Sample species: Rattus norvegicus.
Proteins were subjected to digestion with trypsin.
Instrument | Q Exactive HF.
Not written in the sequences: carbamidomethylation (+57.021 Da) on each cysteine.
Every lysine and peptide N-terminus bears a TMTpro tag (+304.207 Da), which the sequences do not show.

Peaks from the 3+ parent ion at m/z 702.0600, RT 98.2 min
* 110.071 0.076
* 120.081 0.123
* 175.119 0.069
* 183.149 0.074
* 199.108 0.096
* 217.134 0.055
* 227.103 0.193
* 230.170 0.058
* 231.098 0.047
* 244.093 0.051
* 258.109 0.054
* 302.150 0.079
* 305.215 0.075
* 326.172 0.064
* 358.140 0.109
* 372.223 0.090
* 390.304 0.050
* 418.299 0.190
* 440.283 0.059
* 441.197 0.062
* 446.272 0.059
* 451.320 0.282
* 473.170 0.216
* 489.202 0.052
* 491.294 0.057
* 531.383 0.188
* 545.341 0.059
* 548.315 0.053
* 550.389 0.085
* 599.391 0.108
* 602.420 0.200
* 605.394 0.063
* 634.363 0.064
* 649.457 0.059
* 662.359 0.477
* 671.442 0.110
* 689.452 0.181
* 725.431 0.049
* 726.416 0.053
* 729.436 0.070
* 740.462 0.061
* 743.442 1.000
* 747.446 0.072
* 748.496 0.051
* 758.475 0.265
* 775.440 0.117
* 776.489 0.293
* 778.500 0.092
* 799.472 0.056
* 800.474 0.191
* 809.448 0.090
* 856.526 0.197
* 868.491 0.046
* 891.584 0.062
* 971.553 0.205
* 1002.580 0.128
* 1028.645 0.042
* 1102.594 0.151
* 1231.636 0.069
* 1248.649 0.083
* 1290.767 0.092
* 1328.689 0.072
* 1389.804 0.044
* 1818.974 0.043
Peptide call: IIASSPEMDLPTVSALR
P(correct): 99%
Modified residues: only the fixed ones; Formula: C86[13C]7H159N21[15N]2O29S; Theoretical neutral mass: 2103.1570 Da; Explained intensity: 58%; Bond coverage: 13 of 16; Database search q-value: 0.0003; From protein: Pyrroline-5-carboxylate reductase 2 (Pycr2, Q6AY23); Measured neutral mass: 2103.158 Da; Order not fixed by the main ion series: P11-T12, S14-L16
Ions assigned:
- 175.119: y1
- 446.272: y4
- 545.341: y5
- 743.442: y7
- 372.223: y7^2
- 856.526: y8
- 971.553: y9
- 1102.594: y10
- 1231.636: y11
- 1328.689: y12
- 418.299: b1
- 531.383: b2
- 602.420: b3
- 689.452: b4
- 776.489: b5
- 1002.580: b7
- 1248.649: b9
- 725.431: y7-18
- 726.416: y7-17
- 671.442: b4-18
- 758.475: b5-18
- 390.304: a1
- 199.108: int(PT)
- 227.103: int(PE)
- 326.172: int(DLP)
- 473.170: int(PEMD)
- 489.202: int(EMDL)
- 305.215: whole tag